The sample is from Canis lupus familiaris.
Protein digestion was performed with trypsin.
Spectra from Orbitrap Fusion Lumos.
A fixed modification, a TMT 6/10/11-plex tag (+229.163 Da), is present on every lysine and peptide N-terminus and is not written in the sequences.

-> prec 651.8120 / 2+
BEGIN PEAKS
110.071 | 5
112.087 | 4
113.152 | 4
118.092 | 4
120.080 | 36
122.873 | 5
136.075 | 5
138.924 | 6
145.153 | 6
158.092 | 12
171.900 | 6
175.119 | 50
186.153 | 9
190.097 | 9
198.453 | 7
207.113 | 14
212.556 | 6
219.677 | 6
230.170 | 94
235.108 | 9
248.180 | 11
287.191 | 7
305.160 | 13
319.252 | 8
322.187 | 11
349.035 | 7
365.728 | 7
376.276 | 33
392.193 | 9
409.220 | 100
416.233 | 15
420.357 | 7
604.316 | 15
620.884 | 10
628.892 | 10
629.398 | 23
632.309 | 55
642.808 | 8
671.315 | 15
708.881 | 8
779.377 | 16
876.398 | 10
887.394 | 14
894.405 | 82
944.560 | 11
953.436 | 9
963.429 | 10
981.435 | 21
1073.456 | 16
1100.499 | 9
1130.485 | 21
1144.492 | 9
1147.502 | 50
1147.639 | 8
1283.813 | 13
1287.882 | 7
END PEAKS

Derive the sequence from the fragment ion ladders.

The precursor, m/z 651.8120 with charge state 2+, has neutral mass 1301.609 Da.

y ladder as read from the C-terminus, with water plus a proton (19.018) as the base:
y1 175.119: +156.101 = R
y2 322.187: +147.068 = F
y3 409.220: +87.033 = S
y5 671.315: +262.095 = possibly D + F, or M + M
y7 887.394: +216.079 = possibly C + L/I, or D + T, or E + S
From the end of the y ladder to the whole peptide (MH+): 415.22 = possibly W, or A + D, or E + G, after taking off the terminal +229.16

b ions read from the N-terminal end; the starting point is a proton (1.007):
b1 287.191: +286.184 = G with the terminal +229.16
b2 416.233: +129.042 = E
b4 632.309: +216.076 = possibly C + L/I, or D + T, or E + S
b5 779.377: +147.068 = F
b6 894.405: +115.028 = D
b7 981.435: +87.030 = S
From the last b ion to the whole peptide (MH+ - H2O): 303.17 = possibly F + R

So far the sequence reads GE(216.076 Da)FDSFR, with masses in place of the unread parts.

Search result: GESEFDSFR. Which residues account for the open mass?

216.076: SE, 216.075 by calculation
The peptide's calculated mass is 1301.609 Da.

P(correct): 99%
Peak labels: 112.087: imm R-17, 120.080: imm F, 158.092: y1-17, 175.119: y1, 207.113: SF-28 internal, 230.170: tag ion, 235.108: SF internal, 287.191: b1, 305.160: y2-17, 322.187: y2, 392.193: y3-17, 409.220: y3, 416.233: b2, 604.316: a4, 632.309: b4, 642.808: p-18^2+, 671.315: y5, 779.377: b5, 876.398: b6-18, 887.394: y7, 894.405: b6, 953.436: a7, 963.429: b7-18, 981.435: b7